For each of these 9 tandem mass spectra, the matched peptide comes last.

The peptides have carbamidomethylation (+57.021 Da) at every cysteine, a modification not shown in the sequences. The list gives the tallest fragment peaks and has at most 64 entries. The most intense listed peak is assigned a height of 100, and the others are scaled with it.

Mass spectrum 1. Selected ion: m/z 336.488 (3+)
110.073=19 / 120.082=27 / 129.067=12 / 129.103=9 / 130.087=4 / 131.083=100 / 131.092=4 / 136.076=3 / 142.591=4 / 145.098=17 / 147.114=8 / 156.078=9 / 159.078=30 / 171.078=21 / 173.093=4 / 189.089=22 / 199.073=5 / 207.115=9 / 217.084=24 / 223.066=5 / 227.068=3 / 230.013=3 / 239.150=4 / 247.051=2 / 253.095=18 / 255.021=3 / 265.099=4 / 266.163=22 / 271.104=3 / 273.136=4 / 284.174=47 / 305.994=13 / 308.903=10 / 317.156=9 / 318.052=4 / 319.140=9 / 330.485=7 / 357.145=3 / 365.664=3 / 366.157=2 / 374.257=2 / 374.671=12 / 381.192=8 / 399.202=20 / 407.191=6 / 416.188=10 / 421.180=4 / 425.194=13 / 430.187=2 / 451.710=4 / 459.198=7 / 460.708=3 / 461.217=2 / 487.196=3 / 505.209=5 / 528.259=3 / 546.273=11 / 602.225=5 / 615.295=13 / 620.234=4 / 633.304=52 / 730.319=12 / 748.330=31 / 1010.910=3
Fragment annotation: 147.114 = y1, 284.174 = y2, 142.591 = y2²⁺, 399.202 = y3, 546.273 = y4, 633.304 = y5, 317.156 = y5²⁺, 748.330 = y6, 374.671 = y6²⁺, 425.194 = y7²⁺, 460.708 = y8²⁺, 159.078 = b2, 129.103 = y1-H2O, 130.087 = y1-NH3, 266.163 = y2-H2O, 381.192 = y3-H2O, 528.259 = y4-H2O, 615.295 = y5-H2O, 730.319 = y6-H2O, 365.664 = y6-H2O²⁺, 366.157 = y6-NH3²⁺, 416.188 = y7-H2O²⁺, 451.710 = y8-H2O²⁺, 357.145 = b4-H2O, 131.083 = a2, 330.485 = parent-H2O³⁺, 145.098 = int(AT-CO), 173.093 = int(AT), 189.089 = int(TD-CO), 199.073 = int(TD-H2O), 217.084 = int(TD), 253.095 = int(DH), 487.196 = int(SFDH), 110.073 = immonium H, 120.082 = immonium F
Proposed peptide: SATDSFDHK - 99%
Calculated mass: 1006.4356 Da
Protein's organism: Homo sapiens

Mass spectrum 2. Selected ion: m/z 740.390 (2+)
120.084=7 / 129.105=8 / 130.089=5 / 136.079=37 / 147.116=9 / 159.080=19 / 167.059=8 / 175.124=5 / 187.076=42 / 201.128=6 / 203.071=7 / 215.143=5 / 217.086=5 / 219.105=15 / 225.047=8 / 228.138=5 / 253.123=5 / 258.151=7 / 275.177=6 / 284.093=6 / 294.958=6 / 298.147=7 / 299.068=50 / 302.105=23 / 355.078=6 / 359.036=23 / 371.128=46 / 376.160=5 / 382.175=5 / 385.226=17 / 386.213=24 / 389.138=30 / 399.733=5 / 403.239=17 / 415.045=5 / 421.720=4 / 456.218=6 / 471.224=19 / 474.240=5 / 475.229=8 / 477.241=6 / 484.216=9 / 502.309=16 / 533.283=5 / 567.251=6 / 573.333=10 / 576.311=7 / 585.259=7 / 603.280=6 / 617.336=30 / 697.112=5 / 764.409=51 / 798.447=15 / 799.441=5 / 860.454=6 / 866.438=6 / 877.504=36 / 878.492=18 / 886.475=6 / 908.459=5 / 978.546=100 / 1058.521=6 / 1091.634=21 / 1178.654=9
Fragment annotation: 147.116 = y1, 764.409 = y6, 877.504 = y7, 978.546 = y8, 1091.634 = y9, 1178.654 = y10, 389.138 = b3, 284.093 = b2-H2O, 585.259 = b5-H2O, 120.084 = immonium F
Proposed peptide: [+43.0058]-EESLTIFVDKQK - 90%
Calculated mass: 1478.7617 Da
Protein's organism: Homo sapiens

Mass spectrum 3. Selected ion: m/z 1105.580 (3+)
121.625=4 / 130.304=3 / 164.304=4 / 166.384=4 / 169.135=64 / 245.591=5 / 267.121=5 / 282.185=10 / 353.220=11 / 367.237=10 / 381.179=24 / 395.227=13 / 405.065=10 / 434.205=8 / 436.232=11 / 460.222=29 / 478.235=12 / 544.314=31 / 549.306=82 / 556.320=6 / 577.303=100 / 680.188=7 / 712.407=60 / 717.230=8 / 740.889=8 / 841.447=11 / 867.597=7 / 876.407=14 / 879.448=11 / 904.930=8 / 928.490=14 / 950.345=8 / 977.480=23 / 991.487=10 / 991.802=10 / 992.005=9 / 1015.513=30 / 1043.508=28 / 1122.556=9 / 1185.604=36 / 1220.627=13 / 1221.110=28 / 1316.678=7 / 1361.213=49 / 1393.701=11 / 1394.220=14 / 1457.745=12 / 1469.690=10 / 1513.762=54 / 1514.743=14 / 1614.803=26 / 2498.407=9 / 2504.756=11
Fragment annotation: 544.314 = y6, 712.407 = y8, 841.447 = y9, 928.490 = y10, 1015.513 = y11, 1513.762 = y17, 1614.803 = y18, 992.005 = y22²⁺, 1220.627 = y27²⁺, 1361.213 = y30²⁺, 381.179 = b4-NH3, 478.235 = b5-NH3, 577.303 = b6-NH3, 282.185 = int(PAL), 353.220 = int(PALA)
Proposed peptide: QAPTPVPALAPTSTPASITPASATASSEPAPASAAK - 90%
Calculated mass: 3313.7042 Da
Protein's organism: Homo sapiens

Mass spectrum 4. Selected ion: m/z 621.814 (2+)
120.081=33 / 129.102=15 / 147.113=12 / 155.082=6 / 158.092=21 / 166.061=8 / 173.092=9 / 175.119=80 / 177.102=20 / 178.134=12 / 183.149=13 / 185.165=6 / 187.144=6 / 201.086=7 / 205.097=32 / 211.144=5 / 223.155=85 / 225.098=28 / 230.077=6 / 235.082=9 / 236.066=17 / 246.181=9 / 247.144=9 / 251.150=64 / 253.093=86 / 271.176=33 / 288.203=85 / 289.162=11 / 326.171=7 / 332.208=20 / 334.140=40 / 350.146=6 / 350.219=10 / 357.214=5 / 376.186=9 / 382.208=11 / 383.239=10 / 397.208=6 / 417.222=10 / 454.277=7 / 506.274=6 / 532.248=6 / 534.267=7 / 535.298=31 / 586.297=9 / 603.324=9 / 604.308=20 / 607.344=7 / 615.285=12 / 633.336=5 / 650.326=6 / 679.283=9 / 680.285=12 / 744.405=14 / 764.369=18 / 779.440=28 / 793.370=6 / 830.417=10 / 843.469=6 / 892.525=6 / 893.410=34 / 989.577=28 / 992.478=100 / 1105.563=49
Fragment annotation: 175.119 = y1, 289.162 = y3, 535.298 = y5, 650.326 = y6, 764.369 = y7, 893.410 = y8, 992.478 = y9, 1105.563 = y10, 251.150 = b2, 350.219 = b3, 158.092 = y1-NH3, 332.208 = b3-H2O, 223.155 = a2, 230.077 = int(ND), 247.144 = int(FV), 120.081 = immonium F
Proposed peptide: HLVENDFVGGR - 99%
Calculated mass: 1241.6153 Da
Protein's organism: Homo sapiens

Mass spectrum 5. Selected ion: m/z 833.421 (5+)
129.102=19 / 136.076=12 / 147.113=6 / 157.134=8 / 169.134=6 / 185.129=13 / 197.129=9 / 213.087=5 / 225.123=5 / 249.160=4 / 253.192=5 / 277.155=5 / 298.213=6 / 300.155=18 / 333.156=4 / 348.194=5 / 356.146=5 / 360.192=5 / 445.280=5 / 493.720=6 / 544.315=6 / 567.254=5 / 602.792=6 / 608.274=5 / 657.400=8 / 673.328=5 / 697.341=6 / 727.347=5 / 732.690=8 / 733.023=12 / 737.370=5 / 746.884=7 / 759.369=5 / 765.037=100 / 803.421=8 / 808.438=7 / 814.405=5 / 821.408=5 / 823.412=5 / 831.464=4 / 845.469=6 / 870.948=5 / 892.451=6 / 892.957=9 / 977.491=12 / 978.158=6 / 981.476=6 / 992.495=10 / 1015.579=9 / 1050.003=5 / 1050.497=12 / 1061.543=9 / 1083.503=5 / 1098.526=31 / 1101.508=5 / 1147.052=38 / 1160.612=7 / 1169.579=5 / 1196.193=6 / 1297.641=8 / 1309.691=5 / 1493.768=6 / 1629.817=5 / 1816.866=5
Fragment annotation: 333.156 = y2, 845.469 = y6, 1061.543 = y8, 1160.612 = y9, 746.884 = y12²⁺, 1629.817 = y13, 892.451 = y15²⁺, 992.495 = y17²⁺, 1050.003 = y18²⁺, 1098.526 = y19²⁺, 732.690 = y19³⁺, 1147.052 = y20²⁺, 765.037 = y20³⁺, 1101.508 = b11, 1297.641 = b13, 1083.503 = b11-H2O, 814.405 = b16-NH3²⁺, 870.948 = b17-NH3²⁺, 157.134 = int(LA-CO), 169.134 = int(PV-CO), 185.129 = int(LA), 197.129 = int(PV), 213.087 = int(PD), 249.160 = int(YL-CO), 277.155 = int(YL), 298.213 = int(LAL), 348.194 = int(YLA), 356.146 = int(PEE), 360.192 = int(PVY), 544.315 = int(PVYLA), 657.400 = int(PVYLAL), 136.076 = immonium Y, 733.023 = y19³⁺ isotope, 892.957 = y15²⁺ isotope
Proposed peptide: ATKSPEEGAETPVYLALLPPDAEGPHGQFVSEKRVEQW - 90%
Calculated mass: 4162.0647 Da
Protein's organism: Homo sapiens

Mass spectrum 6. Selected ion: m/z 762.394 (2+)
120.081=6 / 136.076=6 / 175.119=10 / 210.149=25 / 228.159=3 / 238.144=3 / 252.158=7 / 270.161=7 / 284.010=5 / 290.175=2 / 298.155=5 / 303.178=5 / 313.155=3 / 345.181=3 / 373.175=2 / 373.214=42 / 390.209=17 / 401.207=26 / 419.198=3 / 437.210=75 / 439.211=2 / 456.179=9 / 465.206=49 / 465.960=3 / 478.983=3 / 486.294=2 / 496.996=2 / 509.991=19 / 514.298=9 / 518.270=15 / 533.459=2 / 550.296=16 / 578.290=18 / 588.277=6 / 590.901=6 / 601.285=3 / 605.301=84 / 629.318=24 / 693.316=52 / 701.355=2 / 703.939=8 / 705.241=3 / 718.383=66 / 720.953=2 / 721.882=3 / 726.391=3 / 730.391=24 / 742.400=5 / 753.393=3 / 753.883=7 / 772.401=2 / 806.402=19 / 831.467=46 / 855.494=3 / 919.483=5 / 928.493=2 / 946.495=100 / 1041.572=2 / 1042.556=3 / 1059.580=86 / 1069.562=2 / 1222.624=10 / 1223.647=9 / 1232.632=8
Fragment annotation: 175.119 = y1, 303.178 = y2, 390.209 = y3, 518.270 = y4, 605.301 = y5, 718.383 = y6, 831.467 = y7, 946.495 = y8, 1059.580 = y9, 1222.624 = y10, 693.316 = b5, 806.402 = b6, 919.483 = b7, 588.277 = y5-NH3, 701.355 = y6-NH3, 928.493 = y8-H2O, 1041.572 = y9-H2O, 1042.556 = y9-NH3, 753.393 = parent-H2O²⁺, 753.883 = parent-NH3²⁺, 136.076 = immonium Y
Proposed peptide: [+42.0106]-KMYLDLLSQSQR - 90%
Calculated mass: 1522.7814 Da
Protein's organism: Homo sapiens

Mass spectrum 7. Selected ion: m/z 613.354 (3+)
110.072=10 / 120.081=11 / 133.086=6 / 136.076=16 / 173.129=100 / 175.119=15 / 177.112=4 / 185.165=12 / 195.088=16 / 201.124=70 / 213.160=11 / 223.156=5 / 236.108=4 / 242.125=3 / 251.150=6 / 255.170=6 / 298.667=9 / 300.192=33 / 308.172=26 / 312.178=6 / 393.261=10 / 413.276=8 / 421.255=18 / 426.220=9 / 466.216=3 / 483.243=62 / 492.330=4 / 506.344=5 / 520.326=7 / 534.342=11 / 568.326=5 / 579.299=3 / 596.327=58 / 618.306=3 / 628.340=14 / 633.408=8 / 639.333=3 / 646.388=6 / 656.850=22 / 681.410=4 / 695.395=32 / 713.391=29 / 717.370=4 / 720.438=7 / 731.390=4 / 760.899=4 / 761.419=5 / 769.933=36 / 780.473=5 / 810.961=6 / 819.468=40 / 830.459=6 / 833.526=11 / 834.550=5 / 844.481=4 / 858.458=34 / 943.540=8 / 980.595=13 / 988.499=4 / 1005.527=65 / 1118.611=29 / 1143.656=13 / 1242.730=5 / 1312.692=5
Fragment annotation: 175.119 = y1, 312.178 = y2, 426.220 = y3, 483.243 = y4, 242.125 = y4²⁺, 596.327 = y5, 298.667 = y5²⁺, 695.395 = y6, 858.458 = y7, 1005.527 = y8, 1118.611 = y9, 628.340 = y10²⁺, 1312.692 = y11, 656.850 = y11²⁺, 713.391 = y12²⁺, 769.933 = y13²⁺, 819.468 = y14²⁺, 201.124 = b2, 300.192 = b3, 413.276 = b4, 720.438 = b7, 833.526 = b8, 980.595 = b9, 1143.656 = b10, 1242.730 = b11, 466.216 = y4-NH3, 579.299 = y5-NH3, 988.499 = y8-NH3, 761.419 = y13-NH3²⁺, 810.961 = y14-NH3²⁺, 173.129 = a2, 185.165 = int(LV-CO), 195.088 = int(GH), 213.160 = int(LV), 223.156 = int(HI-CO), 251.150 = int(HI), 308.172 = int(LGH), 421.255 = int(LLGH), 110.072 = immonium H, 120.081 = immonium F, 136.076 = immonium Y
Proposed peptide: SLVLLGHIFYVLGNHR - 99%
Calculated mass: 1837.0363 Da
Protein's organism: Homo sapiens

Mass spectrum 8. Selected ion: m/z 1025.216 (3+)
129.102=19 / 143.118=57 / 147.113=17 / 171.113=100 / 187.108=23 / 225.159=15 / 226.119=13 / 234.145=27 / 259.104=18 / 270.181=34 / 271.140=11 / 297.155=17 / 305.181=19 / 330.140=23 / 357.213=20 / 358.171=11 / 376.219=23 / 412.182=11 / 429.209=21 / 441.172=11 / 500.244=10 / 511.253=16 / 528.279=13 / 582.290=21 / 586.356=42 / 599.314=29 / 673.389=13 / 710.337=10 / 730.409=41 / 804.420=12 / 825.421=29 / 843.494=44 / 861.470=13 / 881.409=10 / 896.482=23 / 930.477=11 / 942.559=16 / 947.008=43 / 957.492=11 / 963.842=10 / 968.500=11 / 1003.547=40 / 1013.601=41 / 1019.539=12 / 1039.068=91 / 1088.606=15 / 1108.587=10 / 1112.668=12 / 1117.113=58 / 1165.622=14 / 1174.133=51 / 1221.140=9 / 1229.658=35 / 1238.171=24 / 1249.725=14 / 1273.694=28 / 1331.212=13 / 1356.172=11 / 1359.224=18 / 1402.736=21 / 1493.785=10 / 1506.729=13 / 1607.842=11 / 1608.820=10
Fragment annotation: 147.113 = y1, 234.145 = y2, 305.181 = y3, 376.219 = y4, 586.356 = y6, 673.389 = y7, 730.409 = y8, 843.494 = y9, 942.559 = y10, 1013.601 = y11, 1112.668 = y12, 1249.725 = y13, 1607.842 = y16, 804.420 = y16²⁺, 896.482 = y18²⁺, 947.008 = y19²⁺, 1003.547 = y20²⁺, 1039.068 = y21²⁺, 1088.606 = y22²⁺, 1117.113 = y23²⁺, 1174.133 = y24²⁺, 500.244 = b5, 129.102 = y1-H2O, 1165.622 = y24-NH3²⁺, 1019.539 = parent-NH3³⁺, 143.118 = int(VA-CO), 171.113 = int(VA), 187.108 = int(VS), 259.104 = int(SGN), 270.181 = int(VAV), 271.140 = int(NGV), 330.140 = int(SGNA), 357.213 = int(ALTA), 358.171 = int(VSGN)
Proposed peptide: [+43.0058]-VVSGNARNGVALTALDQDHVAVLGSPLAASK - 99%
Calculated mass: 3072.6316 Da
Protein's organism: Homo sapiens

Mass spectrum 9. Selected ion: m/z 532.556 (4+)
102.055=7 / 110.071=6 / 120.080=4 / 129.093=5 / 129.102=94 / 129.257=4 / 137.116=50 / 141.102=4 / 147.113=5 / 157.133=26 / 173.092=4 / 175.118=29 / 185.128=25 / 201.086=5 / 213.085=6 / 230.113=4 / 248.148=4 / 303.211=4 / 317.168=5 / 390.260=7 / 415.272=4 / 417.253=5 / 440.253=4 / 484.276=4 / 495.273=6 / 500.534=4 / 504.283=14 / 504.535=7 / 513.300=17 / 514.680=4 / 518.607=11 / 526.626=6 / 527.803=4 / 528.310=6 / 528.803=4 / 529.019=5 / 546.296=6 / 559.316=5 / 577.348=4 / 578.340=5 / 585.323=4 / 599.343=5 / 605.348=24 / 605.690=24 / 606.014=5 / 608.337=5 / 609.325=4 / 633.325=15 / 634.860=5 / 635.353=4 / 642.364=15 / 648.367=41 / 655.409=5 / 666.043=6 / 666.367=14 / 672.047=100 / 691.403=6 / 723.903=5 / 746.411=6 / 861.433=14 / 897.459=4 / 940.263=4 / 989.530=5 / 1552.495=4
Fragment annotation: 175.118 = y1, 303.211 = y2, 417.253 = y3, 546.296 = y4, 633.325 = y5, 317.168 = y5²⁺, 746.411 = y6, 861.433 = y7, 989.530 = y8, 495.273 = y8²⁺, 559.316 = y9²⁺, 605.348 = y14³⁺, 648.367 = y15³⁺, 672.047 = y16³⁺, 504.283 = y16⁴⁺, 185.128 = b2, 691.403 = b11²⁺, 157.133 = a2, 173.092 = int(AE-CO), 201.086 = int(AE), 102.055 = immonium E, 110.071 = immonium H, 120.080 = immonium F, 504.535 = y16⁴⁺ isotope
Proposed peptide: IAEFKRKHKKDISENKR - 99%
Calculated mass: 2126.2073 Da
Protein's organism: Homo sapiens

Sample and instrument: Organism of origin: Homo sapiens. Which fragmentation method? HCD.